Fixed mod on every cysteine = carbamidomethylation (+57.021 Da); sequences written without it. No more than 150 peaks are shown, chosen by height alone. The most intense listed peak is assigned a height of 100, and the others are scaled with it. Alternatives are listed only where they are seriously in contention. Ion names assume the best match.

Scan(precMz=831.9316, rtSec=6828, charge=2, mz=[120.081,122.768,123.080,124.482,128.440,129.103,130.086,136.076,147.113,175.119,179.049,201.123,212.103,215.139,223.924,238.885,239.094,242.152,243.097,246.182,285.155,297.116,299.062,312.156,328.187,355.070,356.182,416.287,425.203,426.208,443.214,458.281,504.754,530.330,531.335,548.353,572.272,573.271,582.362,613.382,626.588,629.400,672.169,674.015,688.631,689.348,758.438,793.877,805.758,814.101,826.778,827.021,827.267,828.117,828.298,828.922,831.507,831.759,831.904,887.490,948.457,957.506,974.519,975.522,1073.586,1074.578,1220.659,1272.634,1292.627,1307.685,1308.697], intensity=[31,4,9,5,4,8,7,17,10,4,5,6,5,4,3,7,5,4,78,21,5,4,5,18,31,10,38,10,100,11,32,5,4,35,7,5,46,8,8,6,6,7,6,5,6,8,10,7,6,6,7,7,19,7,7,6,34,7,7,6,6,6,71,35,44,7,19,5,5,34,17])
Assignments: 147.113 -> y_1, 246.182 -> y_2, 416.287 -> y_4, 530.330 -> y_5, 629.400 -> y_6, 758.438 -> y_7, 887.490 -> y_8, 974.519 -> y_9, 1073.586 -> y_10, 1220.659 -> y_11, 1307.685 -> y_12, 243.097 -> b_2, 356.182 -> b_3, 443.214 -> b_4, 689.348 -> b_6, 129.103 -> y_1-H2O, 130.086 -> y_1-NH3, 425.203 -> b_4-H2O, 572.272 -> b_5-H2O, 328.187 -> a_3, 201.123 -> internal IS, 285.155 -> internal NGI, 120.081 -> immonium F, 426.208 -> b_4-H2O+i, 531.335 -> y_5+i, 573.271 -> b_5-H2O+i, 975.522 -> y_9+i, 1308.697 -> y_12+i
Sequence: [Acetyl]-AEISFVSEEVNGIVK
Conf.: 99%
Modifications: acetylation on the N-terminus; Chemical formula: C74H119N17O26; Calculated mass: 1661.8512 Da; Precursor error: -1.5 ppm; Share of listed intensity explained: 70%; Backbone bonds with an ion: 12 of 14; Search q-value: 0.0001; Protein: Tctex-1 family protein (GL50803_0013575, A8BVK4); Taxon: Giardia intestinalis; Residues the ladder does not order: A1-E2, G12-I13

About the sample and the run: Sample origin: Giardia lamblia ATCC 50803. Experimental condition: material: trophozoite cells; medium: TYI-S-33; strain: WB-C6; genotype: parental, metronidazole sensitive. Proteins were digested with trypsin. The instrument was Q Exactive Plus, and the fragmentation method was HCD.